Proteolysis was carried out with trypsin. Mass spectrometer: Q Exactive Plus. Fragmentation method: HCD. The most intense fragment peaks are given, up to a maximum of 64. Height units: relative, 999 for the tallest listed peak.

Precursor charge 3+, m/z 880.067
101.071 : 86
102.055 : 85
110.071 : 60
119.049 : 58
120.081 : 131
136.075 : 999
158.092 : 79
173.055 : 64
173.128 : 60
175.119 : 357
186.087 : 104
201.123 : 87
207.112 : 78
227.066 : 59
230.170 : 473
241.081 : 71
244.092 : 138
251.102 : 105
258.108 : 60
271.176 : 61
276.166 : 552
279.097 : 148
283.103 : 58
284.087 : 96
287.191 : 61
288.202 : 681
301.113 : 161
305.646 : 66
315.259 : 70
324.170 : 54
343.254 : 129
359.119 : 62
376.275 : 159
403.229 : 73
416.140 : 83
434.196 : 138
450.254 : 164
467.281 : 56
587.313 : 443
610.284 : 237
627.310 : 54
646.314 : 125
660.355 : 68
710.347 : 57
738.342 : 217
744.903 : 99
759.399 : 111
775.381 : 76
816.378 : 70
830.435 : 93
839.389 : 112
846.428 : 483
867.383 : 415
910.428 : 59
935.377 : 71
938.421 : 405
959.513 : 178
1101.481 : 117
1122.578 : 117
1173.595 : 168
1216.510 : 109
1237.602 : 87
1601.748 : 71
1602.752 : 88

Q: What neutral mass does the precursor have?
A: The expression (m/z − 1.00728) × 3 evaluates to 2637.179 Da.

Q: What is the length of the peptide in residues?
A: 20 amino acid residues.

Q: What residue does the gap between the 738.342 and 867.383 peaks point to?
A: The separation is 129.041, consistent with glutamate (E) at residue mass 129.043.

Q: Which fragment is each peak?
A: {"Imm-Q": 101.071, "Imm-E": 102.055, "Imm-Y": 136.075, "y1-NH3": 158.092, "internal-DG": 173.055, "internal-IS-CO": 173.128, "y1": 175.119, "internal-GQ": 186.087, "internal-IS": 201.123, "intact tag": 230.170, "internal-QD": 244.092, "internal-YD-CO": 251.102, "internal-QE": 258.108, "y2-NH3": 271.176, "internal-YD": 279.097, "b1": 287.191, "y2": 288.202, "internal-DGQ": 301.113, "internal-NED": 359.119, "y3": 403.229, "internal-DGQD": 416.140, "b2": 450.254, "b3": 610.284, "y5": 646.314, "a4": 710.347, "b4": 738.342, "y6": 759.399, "a5": 839.389, "y7": 846.428, "b5": 867.383, "a6": 910.428, "b6": 938.421, "y8": 959.513, "b7": 1101.481, "y9": 1122.578, "b8": 1216.510, "y10": 1237.602}

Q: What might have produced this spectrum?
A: [TMT6plex]-GYC[Carbamidomethyl]QEAYDGQDYISLNEDLR (0.99)

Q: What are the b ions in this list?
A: b1, b2, b3, b4, b5, b6, b7 and b8.

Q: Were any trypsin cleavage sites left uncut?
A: Zero missed sites.

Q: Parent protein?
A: H-2 class I histocompatibility antigen, D-37 alpha chain (H2-T23, P06339), residues 132 to 151 (not unique: other genes encoding it, 1).